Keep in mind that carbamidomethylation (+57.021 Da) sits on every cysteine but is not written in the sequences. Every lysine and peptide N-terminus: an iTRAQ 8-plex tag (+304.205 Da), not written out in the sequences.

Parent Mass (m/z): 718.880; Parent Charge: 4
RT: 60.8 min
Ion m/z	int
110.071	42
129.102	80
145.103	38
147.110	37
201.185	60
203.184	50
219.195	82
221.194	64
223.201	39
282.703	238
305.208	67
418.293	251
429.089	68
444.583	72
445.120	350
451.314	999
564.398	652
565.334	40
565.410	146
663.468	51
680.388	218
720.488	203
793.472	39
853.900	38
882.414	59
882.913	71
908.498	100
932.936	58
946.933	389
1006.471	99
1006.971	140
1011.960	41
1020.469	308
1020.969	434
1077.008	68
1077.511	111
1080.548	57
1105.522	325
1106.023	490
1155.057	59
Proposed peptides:
1. IFDLDGDECLSHGEFLGVLK [confident]
Molecular formula: C115[13C]14H202N30[15N]2O39S
Intensity explained: 80%
Bonds covered: 13 of 19
Observed mass: 2871.491 Da
Stretches of unproven order: F2-D3, G6-D7, E8-H12
What each peak is:
110.071 imm. H
282.703 y2(2+)
305.208 whole tag
418.293 b1
451.314 y1
564.398 y2
565.410 y2 iso1
663.468 y3
680.388 b3
720.488 y4
793.472 b4
853.900 b12(2+)
882.414 b13(2+)
882.913 b13(2+) iso1
908.498 b5
946.933 b14(2+)
1020.469 b15(2+)
1020.969 b15(2+) iso1
1077.008 b16(2+)
1077.511 b16(2+) iso1
1080.548 b7
1105.522 b17(2+)
1106.023 b17(2+) iso1
1155.057 b18(2+)

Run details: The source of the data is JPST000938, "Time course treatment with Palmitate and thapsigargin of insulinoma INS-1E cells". Sample species: Rattus rattus. Sample conditions: material: INS-1E insulinoma cells; strain: INS-1E. Proteins were digested with trypsin. Which instrument and fragmentation? LTQ Orbitrap Velos and HCD.